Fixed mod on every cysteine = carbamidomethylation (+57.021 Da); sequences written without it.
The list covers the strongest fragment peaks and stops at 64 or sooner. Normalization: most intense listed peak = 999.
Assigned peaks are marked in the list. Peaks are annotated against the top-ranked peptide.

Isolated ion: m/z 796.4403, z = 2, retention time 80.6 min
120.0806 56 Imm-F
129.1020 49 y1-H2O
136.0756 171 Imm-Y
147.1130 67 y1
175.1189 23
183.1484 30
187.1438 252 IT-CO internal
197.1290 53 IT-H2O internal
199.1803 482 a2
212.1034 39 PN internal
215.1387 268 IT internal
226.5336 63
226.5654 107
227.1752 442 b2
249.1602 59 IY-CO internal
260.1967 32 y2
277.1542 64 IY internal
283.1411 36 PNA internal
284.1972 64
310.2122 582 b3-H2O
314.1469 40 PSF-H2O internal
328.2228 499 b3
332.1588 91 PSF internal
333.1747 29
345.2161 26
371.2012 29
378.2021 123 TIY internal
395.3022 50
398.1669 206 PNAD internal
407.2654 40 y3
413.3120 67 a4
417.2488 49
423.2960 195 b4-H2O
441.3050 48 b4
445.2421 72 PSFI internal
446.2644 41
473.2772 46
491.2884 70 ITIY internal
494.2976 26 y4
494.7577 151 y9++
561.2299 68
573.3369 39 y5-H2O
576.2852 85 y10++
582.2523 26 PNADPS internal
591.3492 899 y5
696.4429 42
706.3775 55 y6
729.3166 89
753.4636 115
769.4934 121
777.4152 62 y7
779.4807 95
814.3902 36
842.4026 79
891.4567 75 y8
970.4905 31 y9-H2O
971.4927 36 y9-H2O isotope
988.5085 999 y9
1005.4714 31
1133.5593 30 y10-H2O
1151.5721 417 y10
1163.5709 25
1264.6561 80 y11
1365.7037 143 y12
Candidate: IITIYPNADPSFIK, 0.99
Mods: none; Mass error: +0.2 ppm; Share of listed intensity explained: 85%; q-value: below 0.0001; Order not fixed by the main ion series: none

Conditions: The material is from Fervidobacterium pennivorans DSM 9078. Experimental condition: strain: DSM 9078; genome: CP003260. Proteolysis: trypsin. The instrument used was Orbitrap Exploris 480.